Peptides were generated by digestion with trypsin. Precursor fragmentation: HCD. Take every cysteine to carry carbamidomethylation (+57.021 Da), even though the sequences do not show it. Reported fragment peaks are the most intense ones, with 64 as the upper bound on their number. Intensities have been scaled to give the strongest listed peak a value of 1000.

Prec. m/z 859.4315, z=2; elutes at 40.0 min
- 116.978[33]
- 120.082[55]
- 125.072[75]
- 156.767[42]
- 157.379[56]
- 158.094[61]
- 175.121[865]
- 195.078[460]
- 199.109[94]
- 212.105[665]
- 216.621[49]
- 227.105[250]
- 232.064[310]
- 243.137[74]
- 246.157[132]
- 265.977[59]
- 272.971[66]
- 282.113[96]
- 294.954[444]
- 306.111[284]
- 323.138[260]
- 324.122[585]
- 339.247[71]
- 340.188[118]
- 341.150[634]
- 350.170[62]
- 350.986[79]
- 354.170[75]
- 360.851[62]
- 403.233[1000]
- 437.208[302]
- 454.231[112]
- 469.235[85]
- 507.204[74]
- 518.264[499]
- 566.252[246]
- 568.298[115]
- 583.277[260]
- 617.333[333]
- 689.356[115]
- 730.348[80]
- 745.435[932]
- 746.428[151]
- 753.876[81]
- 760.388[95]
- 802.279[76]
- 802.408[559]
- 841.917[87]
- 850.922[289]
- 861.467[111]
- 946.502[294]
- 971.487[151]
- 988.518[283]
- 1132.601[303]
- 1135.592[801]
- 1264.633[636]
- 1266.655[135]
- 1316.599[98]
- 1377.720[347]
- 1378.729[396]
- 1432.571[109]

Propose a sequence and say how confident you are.
NPELEFQDKVDLDR [99%]

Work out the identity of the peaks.
ion	m/z
y3	403.233
y6	745.435
y1	175.121
y9	1135.592
b2	212.105
y10	1264.633
b3	341.150
b3-NH3	324.122
y13(2+)	802.408
y4	518.264
b2-NH3	195.078
y11 13C	1378.729
y11	1377.720
y5	617.333
b4-NH3	437.208
precursor-NH3(2+)	850.922
y8	988.518
b3-H2O	323.138
b5	583.277
internal PE	227.105
b5-NH3	566.252
y8-NH3	971.487
internal PEL	340.188
y9(2+)	568.298
y11(2+)	689.356
b4	454.231
internal PE-CO	199.109
internal PELE	469.235
y12(2+)	753.876
b6	730.348
internal EL	243.137
y1-NH3	158.094
F immonium	120.082